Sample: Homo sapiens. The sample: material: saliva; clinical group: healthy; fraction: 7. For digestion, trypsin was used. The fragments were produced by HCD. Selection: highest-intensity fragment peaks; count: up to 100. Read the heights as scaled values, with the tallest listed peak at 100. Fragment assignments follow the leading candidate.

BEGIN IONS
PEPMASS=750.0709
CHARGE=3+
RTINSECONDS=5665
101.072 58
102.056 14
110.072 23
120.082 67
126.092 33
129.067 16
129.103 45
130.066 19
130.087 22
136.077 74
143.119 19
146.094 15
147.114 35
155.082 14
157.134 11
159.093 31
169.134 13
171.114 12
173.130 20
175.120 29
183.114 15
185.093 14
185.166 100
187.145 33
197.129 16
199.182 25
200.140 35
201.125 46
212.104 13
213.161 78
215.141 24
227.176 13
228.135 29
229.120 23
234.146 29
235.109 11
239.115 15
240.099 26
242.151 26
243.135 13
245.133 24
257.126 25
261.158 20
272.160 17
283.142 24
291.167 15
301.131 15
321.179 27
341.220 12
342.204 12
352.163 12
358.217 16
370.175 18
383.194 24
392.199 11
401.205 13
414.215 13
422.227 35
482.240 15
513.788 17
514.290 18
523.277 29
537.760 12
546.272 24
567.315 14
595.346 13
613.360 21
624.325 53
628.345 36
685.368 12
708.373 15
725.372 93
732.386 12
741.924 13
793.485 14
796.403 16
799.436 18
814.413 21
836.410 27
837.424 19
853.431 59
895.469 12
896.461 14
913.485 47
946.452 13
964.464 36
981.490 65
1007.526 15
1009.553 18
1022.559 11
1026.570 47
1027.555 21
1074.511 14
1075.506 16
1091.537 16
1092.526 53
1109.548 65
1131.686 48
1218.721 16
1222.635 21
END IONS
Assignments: 147.114 = y(1), 234.146 = y(2), 321.179 = y(3), 422.227 = y(4), 523.277 = y(5), 624.325 = y(6), 725.372 = y(7), 853.431 = y(8), 981.490 = y(9), 1109.548 = y(10), 1222.635 = y(11), 213.161 = b(2), 342.204 = b(3), 613.360 = b(5), 799.436 = b(6), 913.485 = b(7), 1026.570 = b(8), 513.788 = b(8)^2, 129.103 = y(1)-H2O, 130.087 = y(1)-NH3, 836.410 = y(8)-NH3, 964.464 = y(9)-NH3, 482.240 = y(9)-H2O^2, 1091.537 = y(10)-H2O, 1092.526 = y(10)-NH3, 546.272 = y(10)-H2O^2, 595.346 = b(5)-H2O, 895.469 = b(7)-H2O, 896.461 = b(7)-NH3, 185.166 = a(2), 199.182 = LL-CO internal, 200.140 = NL-CO internal, 215.141 = LE-CO internal, 227.176 = LL internal, 228.135 = NL internal, 242.151 = LQ internal, 243.135 = LE internal, 257.126 = QQ internal, 272.160 = TK[Acetyl] internal, 301.131 = WN internal, 341.220 = NLL internal, 383.194 = ETK[Acetyl]-H2O internal, 401.205 = ETK[Acetyl] internal, 414.215 = WNL internal, 514.290 = LETK[Acetyl] internal, 101.072 = Q immonium, 102.056 = E immonium, 126.092 = K(ac)-NH3 immonium, 143.119 = K(ac) immonium, 159.093 = W immonium
Proposed peptide: VLETK[Acetyl]WNLLQQQTTTTSSK [favoured] or [Acetyl]-VLETKWNLLQQQTTTTSSK [outside chance]
Positional isomers that this scan does not fully resolve.
Protein: Keratin, type II cytoskeletal 4 (KRT4, P19013)
Taxon: Homo sapiens
Observed mass: 2247.191 Da